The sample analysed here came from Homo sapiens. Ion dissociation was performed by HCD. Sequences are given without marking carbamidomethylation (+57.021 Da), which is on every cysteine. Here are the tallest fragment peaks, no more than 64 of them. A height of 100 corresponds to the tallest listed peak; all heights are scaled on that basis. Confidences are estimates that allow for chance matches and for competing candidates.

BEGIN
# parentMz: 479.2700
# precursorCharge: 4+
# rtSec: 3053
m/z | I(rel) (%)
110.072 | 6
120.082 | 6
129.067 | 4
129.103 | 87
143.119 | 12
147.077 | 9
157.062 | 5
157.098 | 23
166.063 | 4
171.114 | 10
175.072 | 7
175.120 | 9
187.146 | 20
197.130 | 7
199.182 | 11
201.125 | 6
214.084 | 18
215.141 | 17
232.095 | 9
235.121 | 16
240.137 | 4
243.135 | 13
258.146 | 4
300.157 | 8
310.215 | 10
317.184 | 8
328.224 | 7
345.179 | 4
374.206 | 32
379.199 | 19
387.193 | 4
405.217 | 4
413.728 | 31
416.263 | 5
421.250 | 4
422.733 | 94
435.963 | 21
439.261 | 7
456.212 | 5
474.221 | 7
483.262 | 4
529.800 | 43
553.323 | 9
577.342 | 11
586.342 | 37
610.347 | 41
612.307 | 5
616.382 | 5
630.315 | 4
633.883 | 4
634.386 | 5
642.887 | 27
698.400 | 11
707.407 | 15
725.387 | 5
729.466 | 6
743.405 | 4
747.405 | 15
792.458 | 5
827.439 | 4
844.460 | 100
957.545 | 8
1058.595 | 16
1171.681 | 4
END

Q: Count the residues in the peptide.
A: 18 residues.

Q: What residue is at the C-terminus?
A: It is arginine (R).

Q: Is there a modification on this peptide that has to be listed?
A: The answer is no.

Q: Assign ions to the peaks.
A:
immonium H	110.072
a(2)	129.103
internal GL-CO	143.119
internal SS-CO	147.077
internal SS-H2O	157.062
b(2)	157.098
internal GL	171.114
internal SS	175.072
y(1)	175.120
internal IT-CO	187.146
internal IT-H2O	197.130
internal SSG-H2O	214.084
internal IT	215.141
internal SSG	232.095
internal PH	235.121
internal SGL-H2O	240.137
internal LE	243.135
internal SGL	258.146
internal GLE	300.157
internal LIT-H2O	310.215
internal LIT	328.224
internal SSGL	345.179
y(6)²⁺	374.206
internal SGLE	387.193
y(3)	416.263
y(7)²⁺	422.733
b(6)-H2O	483.262
y(9)²⁺	529.800
y(4)	553.323
y(10)-H2O²⁺	577.342
y(10)²⁺	586.342
y(5)	610.347
b(7)-H2O	612.307
b(7)	630.315
y(11)-H2O²⁺	633.883
y(11)-H2O²⁺+i	634.386
y(11)²⁺	642.887
y(12)-H2O²⁺	698.400
y(12)²⁺	707.407
b(8)-H2O	725.387
b(8)	743.405
y(6)	747.405
y(14)²⁺	792.458
y(7)-NH3	827.439
y(7)	844.460
y(8)	957.545
y(9)	1058.595
y(10)	1171.681

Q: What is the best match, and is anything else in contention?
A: GVSSGLELITLPHGHQLR
Match probability: 90%

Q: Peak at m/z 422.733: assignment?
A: m/z 422.733: y(7)²⁺, the last 7 residues (PHGHQLR), charge 2+.

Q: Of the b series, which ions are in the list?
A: b2, b7 and b8.